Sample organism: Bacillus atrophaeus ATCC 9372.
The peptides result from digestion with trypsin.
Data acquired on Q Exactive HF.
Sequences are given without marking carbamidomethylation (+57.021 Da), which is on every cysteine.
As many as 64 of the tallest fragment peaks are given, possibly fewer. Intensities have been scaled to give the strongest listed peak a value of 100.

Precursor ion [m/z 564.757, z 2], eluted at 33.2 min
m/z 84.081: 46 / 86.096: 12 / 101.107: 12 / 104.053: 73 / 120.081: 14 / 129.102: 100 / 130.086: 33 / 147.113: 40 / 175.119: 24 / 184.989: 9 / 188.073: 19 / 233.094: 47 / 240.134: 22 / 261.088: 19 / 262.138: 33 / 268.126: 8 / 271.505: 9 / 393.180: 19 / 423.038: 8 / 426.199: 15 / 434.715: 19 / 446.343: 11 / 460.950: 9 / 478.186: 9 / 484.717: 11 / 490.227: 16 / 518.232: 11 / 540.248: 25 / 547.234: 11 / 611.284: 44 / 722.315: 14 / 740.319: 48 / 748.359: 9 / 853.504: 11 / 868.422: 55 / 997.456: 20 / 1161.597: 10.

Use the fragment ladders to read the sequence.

The neutral mass is 1127.499 Da for the 2+ precursor at m/z 564.757.

y series (read from the C-terminus; start 19.018, water plus a proton):
y1 147.113: +128.095 = K
y2 262.138: +115.025 = D
y3 393.180: +131.042 = M
y4 540.248: +147.068 = F
y5 611.284: +71.036 = A
y6 740.319: +129.035 = E
y7 868.422: +128.103 = K
y8 997.456: +129.034 = E
Beyond the last y ion, up to the whole peptide (MH+): 131.05 = M

b ladder as read from the N-terminus, with a proton (1.007) as the base:
b2 261.088: +260.081 = a mass that would fit E + M
b4 518.232: +257.144 = a mass that would fit E + K, or R + T

The match is the peptide MEKEAFMDK. Its calculated mass is 1127.499 Da.

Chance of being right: 99%
Matched peaks: 129.102 is y1-18 | 104.053 is imm(M) | 868.422 is y7 | 740.319 is y6 | 233.094 is a2 | 84.081 is imm(K-17) | 611.284 is y5 | 147.113 is y1 | 130.086 is y1-17 | 262.138 is y2 | 540.248 is y4 | 997.456 is y8 | 434.715 is y7^2 | 261.088 is b2 | 393.180 is y3 | 490.227 is y8-18^2 | 426.199 is y7-17^2 | 722.315 is y6-18 | 120.081 is imm(F) | 101.107 is imm(K) | 518.232 is b4